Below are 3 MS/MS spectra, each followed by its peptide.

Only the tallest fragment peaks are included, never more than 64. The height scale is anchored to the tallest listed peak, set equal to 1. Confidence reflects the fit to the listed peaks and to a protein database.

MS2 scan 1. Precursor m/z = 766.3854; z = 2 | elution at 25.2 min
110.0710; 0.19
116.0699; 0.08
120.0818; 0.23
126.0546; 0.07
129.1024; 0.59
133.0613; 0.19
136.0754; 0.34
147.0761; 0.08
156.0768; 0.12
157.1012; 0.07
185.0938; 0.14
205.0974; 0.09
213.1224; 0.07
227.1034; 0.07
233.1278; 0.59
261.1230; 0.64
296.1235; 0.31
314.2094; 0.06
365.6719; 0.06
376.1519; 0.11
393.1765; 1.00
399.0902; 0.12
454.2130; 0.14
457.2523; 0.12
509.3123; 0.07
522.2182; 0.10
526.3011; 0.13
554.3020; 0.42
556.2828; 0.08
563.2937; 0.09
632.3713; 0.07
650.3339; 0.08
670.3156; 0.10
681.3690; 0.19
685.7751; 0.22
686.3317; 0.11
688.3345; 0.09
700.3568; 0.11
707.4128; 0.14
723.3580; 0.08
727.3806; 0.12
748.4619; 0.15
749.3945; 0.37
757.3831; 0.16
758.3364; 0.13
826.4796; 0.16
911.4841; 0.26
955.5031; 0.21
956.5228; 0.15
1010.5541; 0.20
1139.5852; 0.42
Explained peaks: 133.0613 (y1); 296.1235 (y2); 393.1765 (y3); 522.2182 (y4); 185.0938 (b2); 509.3123 (b5); 911.4841 (b9); 1010.5541 (b10); 1139.5852 (b11); 700.3568 (b13 2+); 376.1519 (y3-NH3); 757.3831 (parent-H2O 2+); 136.0754 (immonium Y)
Likeliest peptide: PSPKVSDTVVEPYN 99%
Order not shown by the fragments: P1-S2, P3-V5, S6-V9

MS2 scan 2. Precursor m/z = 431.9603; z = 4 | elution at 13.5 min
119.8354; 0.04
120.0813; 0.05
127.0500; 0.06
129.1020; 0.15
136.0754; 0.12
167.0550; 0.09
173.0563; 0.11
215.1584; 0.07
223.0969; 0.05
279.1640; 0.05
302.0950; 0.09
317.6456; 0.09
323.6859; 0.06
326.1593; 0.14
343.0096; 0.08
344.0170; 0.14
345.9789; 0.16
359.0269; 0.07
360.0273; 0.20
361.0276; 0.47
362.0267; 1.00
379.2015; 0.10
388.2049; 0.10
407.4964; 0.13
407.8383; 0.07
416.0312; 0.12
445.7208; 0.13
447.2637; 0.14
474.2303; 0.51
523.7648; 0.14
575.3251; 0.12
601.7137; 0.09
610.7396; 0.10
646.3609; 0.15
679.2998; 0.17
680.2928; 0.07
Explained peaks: 447.2637 (y4); 575.3251 (y5); 646.3609 (y6); 323.6859 (y6 2+); 388.2049 (y7 2+); 445.7208 (y8 2+); 474.2303 (y9 2+); 523.7648 (y10 2+); 679.2998 (b6); 279.1640 (y5-H2O 2+); 379.2015 (y7-H2O 2+); 136.0754 (immonium Y)
Likeliest peptide: GQKDSYVGDEAQSKRG 90%
Order not shown by the fragments: G1-Y6, S13-G16

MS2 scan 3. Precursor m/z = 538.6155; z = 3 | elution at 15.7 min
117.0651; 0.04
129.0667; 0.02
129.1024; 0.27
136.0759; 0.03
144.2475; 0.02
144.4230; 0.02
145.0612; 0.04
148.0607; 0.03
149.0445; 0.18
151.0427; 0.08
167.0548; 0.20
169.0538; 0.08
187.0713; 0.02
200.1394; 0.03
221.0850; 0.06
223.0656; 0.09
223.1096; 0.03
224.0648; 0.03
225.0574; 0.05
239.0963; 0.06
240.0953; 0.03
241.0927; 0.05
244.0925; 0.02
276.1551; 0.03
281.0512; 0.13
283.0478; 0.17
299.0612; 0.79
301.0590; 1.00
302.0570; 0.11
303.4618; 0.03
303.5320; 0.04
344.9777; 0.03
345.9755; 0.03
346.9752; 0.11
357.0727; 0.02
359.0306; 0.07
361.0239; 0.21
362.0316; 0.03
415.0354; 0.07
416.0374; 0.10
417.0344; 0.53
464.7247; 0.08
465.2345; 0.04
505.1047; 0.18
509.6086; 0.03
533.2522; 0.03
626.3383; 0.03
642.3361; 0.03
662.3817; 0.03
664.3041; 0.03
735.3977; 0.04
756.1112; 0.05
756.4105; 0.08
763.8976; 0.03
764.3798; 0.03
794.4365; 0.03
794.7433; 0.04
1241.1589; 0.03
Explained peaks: 148.0607 (y1); 276.1551 (y2); 533.2522 (y4); 664.3041 (y5); 465.2345 (y7 2+); 735.3977 (y12 2+); 763.8976 (y13 2+); 509.6086 (y13 3+); 145.0612 (b2); 117.0651 (a2)
Likeliest peptide: SGGEIKIHKMEQKE 90%
Order not shown by the fragments: G3-I7, H8-K9, E11-Q12

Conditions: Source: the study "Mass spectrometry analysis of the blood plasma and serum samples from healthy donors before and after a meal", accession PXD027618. The sample analysed here came from Homo sapiens. Recorded for this sample: material: blood serum; clinical group: healthy; extract: endogenous peptides (below 10 kDa ultrafiltrate, C18 desalted). The peptides were not produced by a protease digestion step. Acquisition was done on Q Exactive HF.